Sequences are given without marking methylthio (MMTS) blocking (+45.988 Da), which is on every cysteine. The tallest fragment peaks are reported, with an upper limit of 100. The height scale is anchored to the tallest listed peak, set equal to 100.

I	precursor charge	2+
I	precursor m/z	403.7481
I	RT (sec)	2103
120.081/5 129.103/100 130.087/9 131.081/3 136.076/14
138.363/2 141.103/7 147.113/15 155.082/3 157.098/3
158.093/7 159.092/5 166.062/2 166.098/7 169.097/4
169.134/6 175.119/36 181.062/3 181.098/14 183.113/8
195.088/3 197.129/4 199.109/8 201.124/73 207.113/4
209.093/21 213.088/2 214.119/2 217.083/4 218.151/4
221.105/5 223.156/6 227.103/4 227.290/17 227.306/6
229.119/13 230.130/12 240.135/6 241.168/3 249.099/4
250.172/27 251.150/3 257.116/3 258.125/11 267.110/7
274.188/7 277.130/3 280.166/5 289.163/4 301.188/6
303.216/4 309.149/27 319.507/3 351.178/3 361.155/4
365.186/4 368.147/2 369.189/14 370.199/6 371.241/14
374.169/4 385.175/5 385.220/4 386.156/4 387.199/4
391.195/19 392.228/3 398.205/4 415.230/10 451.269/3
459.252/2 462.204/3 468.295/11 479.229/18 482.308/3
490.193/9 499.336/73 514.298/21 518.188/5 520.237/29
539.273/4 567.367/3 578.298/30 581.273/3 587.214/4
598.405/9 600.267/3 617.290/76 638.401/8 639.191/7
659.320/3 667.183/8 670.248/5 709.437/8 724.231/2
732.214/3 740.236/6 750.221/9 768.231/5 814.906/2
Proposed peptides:
1) PAAVPPVR, 90%
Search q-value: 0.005
Identified fragments: 141.10 is a2, 158.09 is y1-NH3, 169.10 is b2, 175.12 is y1, 240.14 is b3, 274.19 is y2, 371.24 is y3, 451.27 is y4-NH3, 468.30 is y4, 567.37 is y5, 638.40 is y6, 709.44 is y7

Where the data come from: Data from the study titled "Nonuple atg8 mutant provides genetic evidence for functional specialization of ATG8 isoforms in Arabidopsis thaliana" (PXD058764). Organism(s): Arabidopsis thaliana. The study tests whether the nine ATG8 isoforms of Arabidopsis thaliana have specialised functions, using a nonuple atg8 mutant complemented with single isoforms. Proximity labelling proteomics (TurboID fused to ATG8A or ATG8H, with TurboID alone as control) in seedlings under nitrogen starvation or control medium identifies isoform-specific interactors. Sample conditions: strain: Col-0; material: seedlings, 7-day-old; extract: streptavidin pull-down of biotinylated proteins, on-bead trypsin digest. The peptides come from proteins digested with trypsin. MS/MS on Orbitrap Exploris 480, fragmentation by HCD.